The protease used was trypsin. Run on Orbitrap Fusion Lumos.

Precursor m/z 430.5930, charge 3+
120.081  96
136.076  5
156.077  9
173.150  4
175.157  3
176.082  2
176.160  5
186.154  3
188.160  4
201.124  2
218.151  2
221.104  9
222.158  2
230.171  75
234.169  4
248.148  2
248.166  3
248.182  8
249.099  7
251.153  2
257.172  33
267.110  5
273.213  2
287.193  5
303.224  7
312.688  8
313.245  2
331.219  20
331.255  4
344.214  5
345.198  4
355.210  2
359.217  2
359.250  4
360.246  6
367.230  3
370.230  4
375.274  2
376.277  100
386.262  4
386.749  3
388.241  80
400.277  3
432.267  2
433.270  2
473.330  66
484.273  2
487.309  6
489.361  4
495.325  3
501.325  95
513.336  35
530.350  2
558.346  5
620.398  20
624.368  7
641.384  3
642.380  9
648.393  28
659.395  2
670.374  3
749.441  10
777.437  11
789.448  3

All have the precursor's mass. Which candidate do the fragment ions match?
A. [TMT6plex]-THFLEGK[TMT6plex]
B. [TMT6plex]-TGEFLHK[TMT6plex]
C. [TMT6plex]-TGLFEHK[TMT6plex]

Final answer: C, [TMT6plex]-TGLFEHK[TMT6plex]. Matches among the b and y ions: 2 for A, 6 for B and 10 for C.

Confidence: 99%
Identified fragments: 376.28 [y1]; 513.34 [y2]; 257.17 [y2++]; 642.38 [y3]; 789.45 [y4]; 331.22 [b1]; 388.24 [b2]; 501.33 [b3]; 648.39 [b4]; 777.44 [b5]; 359.25 [y1-NH3]; 495.33 [y2-H2O]; 624.37 [y3-H2O]; 312.69 [y3-H2O++]; 370.23 [b2-H2O]; 303.22 [a1]; 360.25 [a2]; 473.33 [a3]; 620.40 [a4]; 749.44 [a5]; 249.10 [internal EH-H2O]; 267.11 [internal EH]; 120.08 [F immonium]; 230.17 [cleaved tag]